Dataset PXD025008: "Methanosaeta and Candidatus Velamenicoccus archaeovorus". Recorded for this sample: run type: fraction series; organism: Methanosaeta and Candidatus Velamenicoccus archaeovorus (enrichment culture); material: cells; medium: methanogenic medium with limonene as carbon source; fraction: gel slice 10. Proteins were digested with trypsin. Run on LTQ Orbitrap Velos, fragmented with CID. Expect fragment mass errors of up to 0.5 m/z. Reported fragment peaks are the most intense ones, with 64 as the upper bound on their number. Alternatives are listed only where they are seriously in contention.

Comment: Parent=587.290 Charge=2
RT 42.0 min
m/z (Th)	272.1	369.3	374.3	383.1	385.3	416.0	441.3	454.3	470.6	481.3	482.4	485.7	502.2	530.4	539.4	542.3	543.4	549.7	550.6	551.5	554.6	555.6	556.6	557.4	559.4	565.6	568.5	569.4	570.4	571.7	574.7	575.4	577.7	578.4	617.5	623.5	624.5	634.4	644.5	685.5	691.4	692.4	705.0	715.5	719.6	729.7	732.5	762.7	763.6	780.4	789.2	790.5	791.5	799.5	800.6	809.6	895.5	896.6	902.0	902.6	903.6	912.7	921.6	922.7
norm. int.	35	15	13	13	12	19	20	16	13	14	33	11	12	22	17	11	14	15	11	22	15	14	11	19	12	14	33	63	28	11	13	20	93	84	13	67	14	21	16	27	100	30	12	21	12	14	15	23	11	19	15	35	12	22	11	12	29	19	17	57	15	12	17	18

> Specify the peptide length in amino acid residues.
11 residues long.

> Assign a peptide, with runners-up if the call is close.
  (ac)-SISEASGDIPR (0.95)

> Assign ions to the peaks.
578.4 precursor-H2O++
902.6 b9+
272.1 y2+
482.4 y4-H2O+
530.4 b5+
715.5 y7+
441.3 b4-H2O+
557.4 y5+
539.4 y5-H2O+
644.5 y6+
903.6 b9+ isotope
385.3 y3+

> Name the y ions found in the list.
y2, y3, y5, y6 and y7.

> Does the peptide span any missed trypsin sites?
Count: 0.